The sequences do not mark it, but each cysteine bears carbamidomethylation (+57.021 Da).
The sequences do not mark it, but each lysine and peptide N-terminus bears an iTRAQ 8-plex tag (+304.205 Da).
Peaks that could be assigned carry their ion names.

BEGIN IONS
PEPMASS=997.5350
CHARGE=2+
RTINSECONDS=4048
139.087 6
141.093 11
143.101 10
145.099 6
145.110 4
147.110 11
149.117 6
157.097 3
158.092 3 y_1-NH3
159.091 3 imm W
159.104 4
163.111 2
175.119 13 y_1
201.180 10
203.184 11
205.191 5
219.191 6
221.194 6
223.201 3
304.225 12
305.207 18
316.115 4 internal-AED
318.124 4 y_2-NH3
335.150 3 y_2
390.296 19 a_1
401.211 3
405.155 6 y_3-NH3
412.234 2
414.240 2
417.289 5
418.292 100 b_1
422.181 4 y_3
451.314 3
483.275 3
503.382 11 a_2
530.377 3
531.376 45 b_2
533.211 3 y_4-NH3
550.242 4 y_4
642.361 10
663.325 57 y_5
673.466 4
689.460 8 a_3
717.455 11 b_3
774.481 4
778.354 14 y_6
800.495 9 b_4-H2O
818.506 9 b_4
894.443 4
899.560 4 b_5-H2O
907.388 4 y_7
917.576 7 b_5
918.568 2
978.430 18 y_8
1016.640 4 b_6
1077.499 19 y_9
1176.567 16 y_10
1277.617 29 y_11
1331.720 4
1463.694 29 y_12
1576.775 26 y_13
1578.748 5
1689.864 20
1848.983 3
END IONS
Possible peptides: {"LLWTVVAEDIQSCR": "99%"}
Molecular formula: C81[13C]7H144N23[15N]O26S; Calculated monoisotopic mass: 1993.0610 Da; Explained intensity: 70%; Bonds covered: 13 of 13; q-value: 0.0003; Order not shown by the fragments: none

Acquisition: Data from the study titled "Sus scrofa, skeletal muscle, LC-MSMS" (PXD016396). Taxonomy: Sus scrofa domesticus. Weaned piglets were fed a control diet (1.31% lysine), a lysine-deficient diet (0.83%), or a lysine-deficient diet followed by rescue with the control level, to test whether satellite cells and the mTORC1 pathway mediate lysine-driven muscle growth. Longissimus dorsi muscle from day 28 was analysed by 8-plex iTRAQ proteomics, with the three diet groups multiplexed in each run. The sample: run type: fraction series; strain: Duroc x Landrace x Large White crossbred; material: longissimus dorsi skeletal muscle; multiplexed diets: control (1.31% lysine), lysine deficiency (0.83% lysine), lysine rescue, pooled reference; fraction: 8. Peptides were produced with trypsin as the protease. The fragmentation method was HCD, and the measurements were made on Orbitrap Fusion.